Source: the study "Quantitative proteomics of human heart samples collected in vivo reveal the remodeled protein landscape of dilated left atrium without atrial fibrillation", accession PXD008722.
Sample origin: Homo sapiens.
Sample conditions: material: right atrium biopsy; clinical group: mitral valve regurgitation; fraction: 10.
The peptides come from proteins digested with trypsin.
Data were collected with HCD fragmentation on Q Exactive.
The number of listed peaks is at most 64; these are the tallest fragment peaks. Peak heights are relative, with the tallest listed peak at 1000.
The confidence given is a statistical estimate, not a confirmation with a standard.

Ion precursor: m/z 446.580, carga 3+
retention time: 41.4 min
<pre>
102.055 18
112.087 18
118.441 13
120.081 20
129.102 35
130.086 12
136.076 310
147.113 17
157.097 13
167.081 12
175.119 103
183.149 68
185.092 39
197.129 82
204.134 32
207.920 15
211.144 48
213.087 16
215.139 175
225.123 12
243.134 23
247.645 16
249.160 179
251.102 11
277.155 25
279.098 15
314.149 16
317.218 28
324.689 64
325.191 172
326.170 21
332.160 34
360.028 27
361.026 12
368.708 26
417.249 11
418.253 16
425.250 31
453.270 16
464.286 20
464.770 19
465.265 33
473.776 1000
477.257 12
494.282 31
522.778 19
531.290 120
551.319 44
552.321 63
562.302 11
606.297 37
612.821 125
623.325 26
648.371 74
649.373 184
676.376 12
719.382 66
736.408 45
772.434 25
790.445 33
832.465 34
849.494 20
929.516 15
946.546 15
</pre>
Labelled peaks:
mz,ion
102.055,immonium E
112.087,immonium R-NH3
136.076,immonium Y
175.119,y(1)
183.149,internal PL-CO
185.092,internal DP-CO
211.144,internal PL
213.087,internal DP
215.139,internal LE-CO
225.123,internal LE-H2O
243.134,internal LE
247.645,y(3)++
249.160,a(2)
251.102,internal YD-CO
277.155,b(2)
279.098,internal YD
326.170,internal DPL
368.708,y(5)++
425.250,y(6)++
453.270,internal PLLE
464.770,y(7)-H2O++
465.265,y(7)-NH3++
473.776,y(7)++
477.257,y(3)-NH3
494.282,y(3)
522.778,y(8)-NH3++
531.290,y(8)++
606.297,y(4)-NH3
612.821,y(9)++
623.325,y(4)
719.382,y(5)-NH3
736.408,y(5)
772.434,internal PLLEYR
832.465,y(6)-NH3
849.494,y(6)
929.516,y(7)-NH3
946.546,y(7)
Peptide: LYDPLLEYRR
Est. probability: 99%
Calculated monoisotopic mass: 1336.7139 Da; Share of listed intensity explained: 72%; From protein: Phosphatidylinositol-3,5-bisphosphate 3-phosphatase MTMR2 (MTMR2, Q13614); Residues: 208-217; Protein's organism: Homo sapiens; Neutral mass: 1336.718 Da